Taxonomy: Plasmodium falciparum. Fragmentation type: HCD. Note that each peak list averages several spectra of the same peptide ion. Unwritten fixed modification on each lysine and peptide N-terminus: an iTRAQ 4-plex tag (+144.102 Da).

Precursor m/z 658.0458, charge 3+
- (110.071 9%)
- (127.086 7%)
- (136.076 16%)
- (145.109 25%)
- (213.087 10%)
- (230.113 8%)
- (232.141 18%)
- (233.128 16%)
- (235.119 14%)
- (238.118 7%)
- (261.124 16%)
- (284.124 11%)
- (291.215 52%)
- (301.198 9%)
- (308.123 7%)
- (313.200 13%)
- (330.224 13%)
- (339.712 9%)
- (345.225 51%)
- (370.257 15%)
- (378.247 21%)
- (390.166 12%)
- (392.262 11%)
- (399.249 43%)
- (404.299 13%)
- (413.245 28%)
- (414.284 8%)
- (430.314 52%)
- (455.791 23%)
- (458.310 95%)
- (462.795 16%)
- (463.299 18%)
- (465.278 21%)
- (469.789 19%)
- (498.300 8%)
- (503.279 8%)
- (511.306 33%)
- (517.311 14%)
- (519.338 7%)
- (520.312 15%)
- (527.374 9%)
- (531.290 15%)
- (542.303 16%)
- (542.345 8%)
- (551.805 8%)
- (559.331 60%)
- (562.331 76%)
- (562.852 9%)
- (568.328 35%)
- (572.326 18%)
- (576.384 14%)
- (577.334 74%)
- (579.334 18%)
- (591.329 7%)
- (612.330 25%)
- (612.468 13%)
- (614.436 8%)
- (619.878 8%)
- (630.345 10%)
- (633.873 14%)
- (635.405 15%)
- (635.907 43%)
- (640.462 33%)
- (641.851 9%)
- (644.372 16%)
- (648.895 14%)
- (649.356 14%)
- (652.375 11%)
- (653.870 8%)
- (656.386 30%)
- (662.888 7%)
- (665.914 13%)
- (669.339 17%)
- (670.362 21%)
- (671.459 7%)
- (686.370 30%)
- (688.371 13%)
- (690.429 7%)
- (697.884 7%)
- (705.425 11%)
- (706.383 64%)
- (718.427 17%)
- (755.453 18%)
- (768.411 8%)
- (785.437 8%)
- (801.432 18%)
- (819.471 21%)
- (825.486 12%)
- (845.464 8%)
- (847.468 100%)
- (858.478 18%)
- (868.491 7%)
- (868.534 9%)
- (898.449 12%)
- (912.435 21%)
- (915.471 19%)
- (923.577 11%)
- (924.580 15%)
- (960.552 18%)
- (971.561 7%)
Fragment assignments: intact tag 145.109, y(1)+ 291.215, b(3)++ 339.712, y(2)+ 378.247, b(4)++ 413.245, y(3)+ 465.278, b(5)++ 469.789, b(6)-H2O++ 511.306, b(6)++ 520.312, y(4)+ 562.331, b(7)-H2O++ 568.328, b(7)++ 577.334, b(8)++ 633.873, y(5)+ 649.356, prec-NH3+++ 652.375, b(9)-NH3++ 653.870, y(6)-H2O+ 688.371, y(6)+ 706.383, y(7)+ 819.471, b(4)+ 825.486
Suggested sequence: FKNFLTNIGSPSSK
Reliability: very high, 99%
Could also be: none in contention
Calculated monoisotopic mass: 1971.1155 Da | Explained intensity: 29% | Bonds covered: 11 of 13 | Residues whose order the peaks leave open: F1-N3